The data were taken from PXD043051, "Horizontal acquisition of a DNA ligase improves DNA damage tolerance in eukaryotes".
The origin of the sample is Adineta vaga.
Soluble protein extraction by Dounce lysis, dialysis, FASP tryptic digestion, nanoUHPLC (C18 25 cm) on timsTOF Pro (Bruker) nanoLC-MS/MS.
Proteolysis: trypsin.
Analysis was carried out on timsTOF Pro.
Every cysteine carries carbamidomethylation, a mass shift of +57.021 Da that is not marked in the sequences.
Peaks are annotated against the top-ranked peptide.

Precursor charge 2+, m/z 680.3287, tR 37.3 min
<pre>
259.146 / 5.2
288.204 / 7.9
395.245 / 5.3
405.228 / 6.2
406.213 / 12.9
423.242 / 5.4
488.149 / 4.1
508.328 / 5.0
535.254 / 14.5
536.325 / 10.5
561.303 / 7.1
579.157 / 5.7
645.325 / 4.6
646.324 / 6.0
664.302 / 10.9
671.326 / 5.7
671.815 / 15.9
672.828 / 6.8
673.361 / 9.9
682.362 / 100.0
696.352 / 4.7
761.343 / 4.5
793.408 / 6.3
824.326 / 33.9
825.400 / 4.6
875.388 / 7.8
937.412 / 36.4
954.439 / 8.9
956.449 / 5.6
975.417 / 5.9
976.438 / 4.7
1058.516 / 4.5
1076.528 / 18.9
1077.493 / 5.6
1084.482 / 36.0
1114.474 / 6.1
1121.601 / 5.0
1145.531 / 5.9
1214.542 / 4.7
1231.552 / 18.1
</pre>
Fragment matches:
937.412	y7
1084.482	y8
824.326	y6
1231.552	y9
671.815	prec-NH3^2
535.254	y4
406.213	y3
664.302	y5
536.325	b4
954.439	b7
405.228	b3-H2O
1114.474	b8
579.157	internal-CEEC
671.326	prec-H2O^2
423.242	b3
395.245	a3
259.146	b2-NH3
508.328	a4
696.352	b5
825.400	b6
Rank 1: KFFLCEECVK, 0.99
Modifications: only the fixed ones; Calculated mass: 1358.6363 Da; Precursor error: +4.8 ppm; Explained intensity: 53%; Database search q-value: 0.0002; Measured neutral mass: 1358.643 Da